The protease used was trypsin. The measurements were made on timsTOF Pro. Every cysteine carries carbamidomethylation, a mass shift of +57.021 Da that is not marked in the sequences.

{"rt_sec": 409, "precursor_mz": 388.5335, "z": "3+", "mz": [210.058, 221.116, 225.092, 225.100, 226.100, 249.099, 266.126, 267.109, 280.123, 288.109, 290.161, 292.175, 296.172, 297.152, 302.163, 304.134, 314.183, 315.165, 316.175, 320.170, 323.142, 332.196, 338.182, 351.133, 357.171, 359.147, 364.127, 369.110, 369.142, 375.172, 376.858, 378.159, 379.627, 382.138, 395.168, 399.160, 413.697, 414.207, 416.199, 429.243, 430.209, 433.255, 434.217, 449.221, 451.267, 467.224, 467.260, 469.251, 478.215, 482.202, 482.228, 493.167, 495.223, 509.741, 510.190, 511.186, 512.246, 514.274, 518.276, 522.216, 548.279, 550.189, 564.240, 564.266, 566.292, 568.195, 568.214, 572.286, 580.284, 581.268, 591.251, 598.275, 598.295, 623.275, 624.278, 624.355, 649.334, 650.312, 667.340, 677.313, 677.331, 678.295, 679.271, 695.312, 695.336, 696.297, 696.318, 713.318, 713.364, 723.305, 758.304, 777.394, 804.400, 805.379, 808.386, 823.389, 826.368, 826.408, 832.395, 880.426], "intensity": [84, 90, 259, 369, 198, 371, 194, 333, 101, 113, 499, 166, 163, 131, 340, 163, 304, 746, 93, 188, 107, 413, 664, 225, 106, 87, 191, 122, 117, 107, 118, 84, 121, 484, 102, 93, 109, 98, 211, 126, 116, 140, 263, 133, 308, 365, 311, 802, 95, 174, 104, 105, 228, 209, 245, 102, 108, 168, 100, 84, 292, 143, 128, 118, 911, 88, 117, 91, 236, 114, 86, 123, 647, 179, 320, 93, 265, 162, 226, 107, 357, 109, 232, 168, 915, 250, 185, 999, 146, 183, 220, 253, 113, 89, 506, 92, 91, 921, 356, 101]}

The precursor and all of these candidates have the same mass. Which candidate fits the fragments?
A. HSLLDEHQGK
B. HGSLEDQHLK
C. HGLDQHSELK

Candidate A, HSLLDEHQGK. Match counts for b and y ions: 11 for A, 0 for B and 0 for C.

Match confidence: 99%
Labelled peaks:
* 332.196 = y(3)
* 469.251 = y(4)
* 598.295 = y(5)
* 713.318 = y(6)
* 826.408 = y(7)
* 225.100 = b(2)
* 338.182 = b(3)
* 451.267 = b(4)
* 566.292 = b(5)
* 695.336 = b(6)
* 832.395 = b(7)
* 314.183 = y(3)-18
* 315.165 = y(3)-17
* 580.284 = y(5)-18
* 581.268 = y(5)-17
* 695.312 = y(6)-18
* 696.297 = y(6)-17
* 808.386 = y(7)-18
* 320.170 = b(3)-18
* 433.255 = b(4)-18
* 548.279 = b(5)-18
* 677.331 = b(6)-18
* 667.340 = a(6)
* 804.400 = a(7)
* 249.099 = int EH-18
* 266.126 = int HQ
* 267.109 = int EH
* 364.127 = int DEH-18
* 382.138 = int DEH
* 395.168 = int EHQ
* 495.223 = int LDEH